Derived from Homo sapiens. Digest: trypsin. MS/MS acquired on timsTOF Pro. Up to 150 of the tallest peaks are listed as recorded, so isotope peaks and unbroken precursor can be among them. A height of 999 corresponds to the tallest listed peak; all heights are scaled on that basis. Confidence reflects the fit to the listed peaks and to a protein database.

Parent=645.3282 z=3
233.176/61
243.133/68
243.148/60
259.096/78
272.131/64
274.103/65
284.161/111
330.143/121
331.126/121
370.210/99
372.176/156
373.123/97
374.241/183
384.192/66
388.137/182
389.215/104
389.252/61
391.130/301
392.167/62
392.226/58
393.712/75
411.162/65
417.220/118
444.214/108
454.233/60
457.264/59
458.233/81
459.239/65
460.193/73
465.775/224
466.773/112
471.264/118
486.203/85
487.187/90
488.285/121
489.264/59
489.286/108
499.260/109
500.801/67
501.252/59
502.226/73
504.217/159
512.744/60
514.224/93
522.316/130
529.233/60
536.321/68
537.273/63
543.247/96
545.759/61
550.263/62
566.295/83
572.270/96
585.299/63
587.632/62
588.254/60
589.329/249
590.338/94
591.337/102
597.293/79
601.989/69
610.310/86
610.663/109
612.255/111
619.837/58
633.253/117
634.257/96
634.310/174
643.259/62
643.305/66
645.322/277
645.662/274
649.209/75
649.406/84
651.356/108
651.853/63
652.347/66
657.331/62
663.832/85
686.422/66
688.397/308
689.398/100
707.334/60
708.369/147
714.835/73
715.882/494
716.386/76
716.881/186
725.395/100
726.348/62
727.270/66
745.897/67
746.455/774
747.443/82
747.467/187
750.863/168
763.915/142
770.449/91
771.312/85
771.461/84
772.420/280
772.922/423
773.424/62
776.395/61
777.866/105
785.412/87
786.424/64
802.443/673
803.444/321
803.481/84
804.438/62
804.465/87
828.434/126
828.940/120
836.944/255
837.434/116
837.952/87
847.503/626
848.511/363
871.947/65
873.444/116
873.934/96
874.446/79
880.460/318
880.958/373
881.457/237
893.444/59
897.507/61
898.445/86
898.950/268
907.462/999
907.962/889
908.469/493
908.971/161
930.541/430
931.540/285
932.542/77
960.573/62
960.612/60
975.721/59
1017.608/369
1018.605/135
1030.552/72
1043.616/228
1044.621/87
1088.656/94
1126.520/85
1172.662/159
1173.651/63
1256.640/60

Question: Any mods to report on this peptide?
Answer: Yes - propionamide on C1.

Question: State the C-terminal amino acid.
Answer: Lysine, K.

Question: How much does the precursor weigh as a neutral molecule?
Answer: 1932.963 Da, calculated as (m/z − 1.00728) × 3.

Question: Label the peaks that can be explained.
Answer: 374.241 [y3 +NLK] | 488.285 [y4 +N] | 589.329 [y5 +T] | 688.397 [y6 +V] | 802.443 [y7 +N] | 930.541 [y8 +K] | 465.775 [y8^2] | 1043.616 [y9 +L] | 522.316 [y9^2] | 1172.662 [y10 +E] | 651.356 [y11^2 +E] | 715.882 [y12^2 +E] | 772.420 [y13^2 +L] | 836.944 [y14^2 +E] | 880.460 [y15^2 +S] | 391.130 [b3 +C[Propionamide]SE] | 504.217 [b4 +L] | 633.253 [b5 +E] | 471.264 [y4-NH3] | 785.412 [y7-NH3] | 457.264 [y8-NH3^2] | 763.915 [y13-NH3^2] | 828.434 [y14-NH3^2] | 871.947 [y15-NH3^2] | 373.123 [b3-H2O] | 486.203 [b4-H2O] | 714.835 [b12-H2O^2] | 645.322 [precursor^3] | 330.143 [internal-TNN] | 372.176 [internal-ELE] | 388.137 [internal-EEE] | 634.257 [b5+i] | 645.662 [precursor^3+i] | 651.853 [y11^2+i] | 689.398 [y6+i] | 716.386 [y12^2+i] | 772.922 [y13^2+i] | 773.424 [y13^2+2i] | 803.444 [y7+i] | 828.940 [y14-NH3^2+i] | 880.958 [y15^2+i] | 881.457 [y15^2+2i] | 931.540 [y8+i] | 932.542 [y8+2i] | 1044.621 [y9+i]

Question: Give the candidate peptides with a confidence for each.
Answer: C[Propionamide]SELEEELKNVTNNLK
Conf.: 99%

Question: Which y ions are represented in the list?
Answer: y3, y4, y5, y6, y7, y8, y9, y10, y11, y12, y13, y14 and y15.

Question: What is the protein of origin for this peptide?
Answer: Tropomyosin alpha-3 chain (TPM3, P06753), residues 191 to 206.

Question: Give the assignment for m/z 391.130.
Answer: m/z 391.130 corresponds to b3, i.e. the first 3 residues (CSE), charge 1+.